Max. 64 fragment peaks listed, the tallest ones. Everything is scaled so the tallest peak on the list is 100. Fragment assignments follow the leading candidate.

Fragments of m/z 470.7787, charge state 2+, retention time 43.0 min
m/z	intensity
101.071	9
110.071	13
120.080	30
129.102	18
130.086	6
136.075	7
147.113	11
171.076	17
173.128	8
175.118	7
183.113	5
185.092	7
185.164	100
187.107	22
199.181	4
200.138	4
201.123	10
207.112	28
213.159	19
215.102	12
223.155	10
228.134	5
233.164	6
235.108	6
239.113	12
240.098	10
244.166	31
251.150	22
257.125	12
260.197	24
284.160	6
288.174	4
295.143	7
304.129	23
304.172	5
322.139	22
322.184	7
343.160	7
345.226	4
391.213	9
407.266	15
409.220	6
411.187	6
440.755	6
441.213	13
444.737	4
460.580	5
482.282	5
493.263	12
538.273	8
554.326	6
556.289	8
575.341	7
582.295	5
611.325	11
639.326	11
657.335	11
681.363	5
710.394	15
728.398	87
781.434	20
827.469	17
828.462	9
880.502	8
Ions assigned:
120.08  imm F
129.10  y1-H2O
130.09  y1-NH3
147.11  y1
185.16  a2
213.16  b2
260.20  y2
304.13  int(SSF-H2O)
322.14  int(SSF)
407.27  y3
681.36  b6
710.39  y6-H2O
728.40  y6
827.47  y7
Top hit: LVSSFFLK
P(correct): 99%
Modifications: none
Theoretical neutral mass: 939.5430 Da
Mass error: -0.1 ppm
Bond coverage: 5 of 7
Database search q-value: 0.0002
Protein: U3 small nucleolar RNA-associated protein 20 (UTP20, P35194)
Location: 657-664
Neutral mass: 939.543 Da
Order not fixed by the main ion series: S3-F5

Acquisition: The biological material was derived from Saccharomyces cerevisiae. Proteins were subjected to digestion with trypsin.